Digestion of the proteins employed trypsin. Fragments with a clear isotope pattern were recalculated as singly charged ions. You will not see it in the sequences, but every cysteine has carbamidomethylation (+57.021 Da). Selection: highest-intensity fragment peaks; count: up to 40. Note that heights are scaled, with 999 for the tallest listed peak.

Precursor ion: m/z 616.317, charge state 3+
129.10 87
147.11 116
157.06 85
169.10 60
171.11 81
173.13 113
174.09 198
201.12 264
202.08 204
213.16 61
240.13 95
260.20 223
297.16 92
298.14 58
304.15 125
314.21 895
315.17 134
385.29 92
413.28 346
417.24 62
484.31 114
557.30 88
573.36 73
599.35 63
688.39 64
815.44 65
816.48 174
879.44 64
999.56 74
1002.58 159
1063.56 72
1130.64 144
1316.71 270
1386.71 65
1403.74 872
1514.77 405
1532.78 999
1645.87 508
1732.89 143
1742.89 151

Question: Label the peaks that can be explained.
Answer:
147.11	y1 +K
260.20	y2 +L
688.39	y6
816.48	y7 +K
1002.58	y9 +SV
1130.64	y10 +Q
1316.71	y12 +GE
1403.74	y13 +S
1532.78	y14 +E
1645.87	y15 +L
1732.89	y16 +S
202.08	b2 +NS
315.17	b3 +L
129.10	y1-18
413.28	y4-17
1386.71	y13-17
1514.77	y14-18
297.16	b3-18
298.14	b3-17
174.09	a2
171.11	int. AV
173.13	int. SL-28
201.12	int. SL
213.16	int. VL

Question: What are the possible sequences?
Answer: NSLESGEQSVKEEAVLK
Assignment confidence: 0.99

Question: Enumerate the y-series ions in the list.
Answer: y1, y2, y6, y7, y9, y10, y12, y13, y14, y15 and y16.